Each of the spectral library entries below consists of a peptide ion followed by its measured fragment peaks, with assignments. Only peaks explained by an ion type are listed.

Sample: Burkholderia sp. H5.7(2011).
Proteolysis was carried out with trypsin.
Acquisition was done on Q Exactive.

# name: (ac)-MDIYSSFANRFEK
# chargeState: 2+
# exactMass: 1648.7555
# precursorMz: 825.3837
Ion m/z | Int. | Ion
---: | ---: | ---:
120.081 | 0.09 | F immonium
129.102 | 0.34 | y1-18
130.086 | 0.06 | y1-17
136.075 | 0.34 | Y immonium
147.113 | 0.22 | y1
174.057 | 0.28 | b1
201.123 | 0.26 | int(DI-28)
229.117 | 0.06 | int(DI)
289.085 | 0.51 | b2
374.171 | 0.54 | a3
402.167 | 0.78 | b3
543.271 | 0.10 | y9^2+
565.231 | 0.13 | b4
624.800 | 0.31 | y10^2+
681.341 | 0.07 | y11^2+
693.371 | 0.10 | y5
764.398 | 0.23 | y6
911.457 | 0.26 | y7
998.497 | 0.43 | y8
1067.531 | 0.08 | y9-18
1068.513 | 0.10 | y9-17
1085.531 | 1.00 | y9
1231.570 | 0.08 | y10-17
1248.600 | 0.85 | y10
Confidence: very high

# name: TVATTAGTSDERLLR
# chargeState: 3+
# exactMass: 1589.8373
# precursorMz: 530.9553
Ion m/z | Int. | Ion
---: | ---: | ---:
112.087 | 0.02 | R-17 immonium
141.066 | 0.02 | int(GT-18)
143.118 | 0.10 | int(VA-28)
145.098 | 0.05 | int(AT-28)
155.082 | 0.02 | int(AT-18)
158.093 | 0.02 | y1-17
159.077 | 0.02 | int(GT)
171.113 | 0.03 | int(VA)
173.094 | 0.07 | int(AT)
173.129 | 1.00 | a2
175.120 | 0.20 | y1
201.124 | 0.31 | b2
272.160 | 0.04 | b3
343.720 | 0.17 | y5^2+
495.278 | 0.02 | y8^2+
523.784 | 0.08 | y9^2+
557.390 | 0.03 | y4
559.303 | 0.12 | y10^2+
600.821 | 0.02 | y11-18^2+
609.827 | 0.19 | y11^2+
651.344 | 0.02 | y12-18^2+
660.351 | 0.26 | y12^2+
686.437 | 0.05 | y5
686.864 | 0.14 | y13-18^2+
695.869 | 1.00 | y13^2+
745.406 | 0.03 | y14^2+
784.435 | 0.02 | y6-17
888.497 | 0.02 | y7
1029.538 | 0.05 | y9-17
1100.572 | 0.03 | y10-17
Confidence: very high